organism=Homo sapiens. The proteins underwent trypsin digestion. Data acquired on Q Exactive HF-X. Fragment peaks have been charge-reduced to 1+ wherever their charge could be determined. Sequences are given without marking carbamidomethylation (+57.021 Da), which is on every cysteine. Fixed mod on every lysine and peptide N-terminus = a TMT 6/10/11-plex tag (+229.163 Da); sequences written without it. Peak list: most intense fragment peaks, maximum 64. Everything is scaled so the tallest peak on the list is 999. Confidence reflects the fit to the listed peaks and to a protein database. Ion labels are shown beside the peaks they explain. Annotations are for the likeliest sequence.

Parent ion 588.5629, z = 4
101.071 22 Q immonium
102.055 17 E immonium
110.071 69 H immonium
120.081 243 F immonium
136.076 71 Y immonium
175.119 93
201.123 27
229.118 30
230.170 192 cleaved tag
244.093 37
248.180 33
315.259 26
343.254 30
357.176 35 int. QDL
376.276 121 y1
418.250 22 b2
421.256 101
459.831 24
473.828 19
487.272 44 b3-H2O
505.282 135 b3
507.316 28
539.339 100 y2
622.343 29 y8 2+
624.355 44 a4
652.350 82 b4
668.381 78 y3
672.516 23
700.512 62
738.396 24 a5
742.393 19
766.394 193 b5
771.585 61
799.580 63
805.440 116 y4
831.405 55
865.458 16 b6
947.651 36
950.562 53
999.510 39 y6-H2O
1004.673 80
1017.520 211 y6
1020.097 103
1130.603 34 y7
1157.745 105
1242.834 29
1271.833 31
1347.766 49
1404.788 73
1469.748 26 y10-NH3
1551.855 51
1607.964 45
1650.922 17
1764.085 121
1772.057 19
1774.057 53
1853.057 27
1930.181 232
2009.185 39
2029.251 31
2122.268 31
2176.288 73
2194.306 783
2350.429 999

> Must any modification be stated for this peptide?
The answer is no.

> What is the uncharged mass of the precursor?
Mass (neutral) 2350.222 Da, computed as (m/z − 1.00728) × 4.

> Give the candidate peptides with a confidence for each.
STSFNVQDLLPDHEYK
Match probability: 0.99

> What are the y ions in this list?
y1, y2, y3, y4, y6, y7 and y8.

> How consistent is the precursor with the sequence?
Taking 588.5625 as the calculated m/z, the error equals +0.6 ppm.

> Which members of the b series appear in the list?
b2, b3, b4, b5 and b6.